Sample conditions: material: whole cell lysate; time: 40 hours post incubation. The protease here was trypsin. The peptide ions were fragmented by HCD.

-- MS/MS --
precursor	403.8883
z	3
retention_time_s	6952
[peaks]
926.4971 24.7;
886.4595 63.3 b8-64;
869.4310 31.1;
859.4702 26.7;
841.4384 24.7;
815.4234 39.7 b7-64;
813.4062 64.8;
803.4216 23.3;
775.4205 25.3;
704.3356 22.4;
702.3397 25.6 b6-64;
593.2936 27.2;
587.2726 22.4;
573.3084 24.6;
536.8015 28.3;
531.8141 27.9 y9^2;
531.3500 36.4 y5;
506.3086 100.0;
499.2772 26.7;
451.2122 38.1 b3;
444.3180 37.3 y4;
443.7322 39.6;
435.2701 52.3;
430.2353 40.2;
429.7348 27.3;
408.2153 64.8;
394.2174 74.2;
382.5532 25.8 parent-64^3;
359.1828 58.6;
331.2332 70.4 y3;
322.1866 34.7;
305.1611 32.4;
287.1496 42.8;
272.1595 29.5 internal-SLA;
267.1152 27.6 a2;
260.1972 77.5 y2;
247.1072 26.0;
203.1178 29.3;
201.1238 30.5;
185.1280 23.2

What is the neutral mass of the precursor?
Using (m/z − 1.00728) × 3, the mass is 1208.643 Da.

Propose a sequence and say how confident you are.
1. M[+15.9949]FRPMSLALK (confidence 98%)

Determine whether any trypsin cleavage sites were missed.
Zero.

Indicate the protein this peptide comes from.
Phytoene desaturase (CT0807, Q8KE83), residues 173 to 182.

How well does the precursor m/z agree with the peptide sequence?
+1.7 ppm, based on a calculated m/z of 403.8876.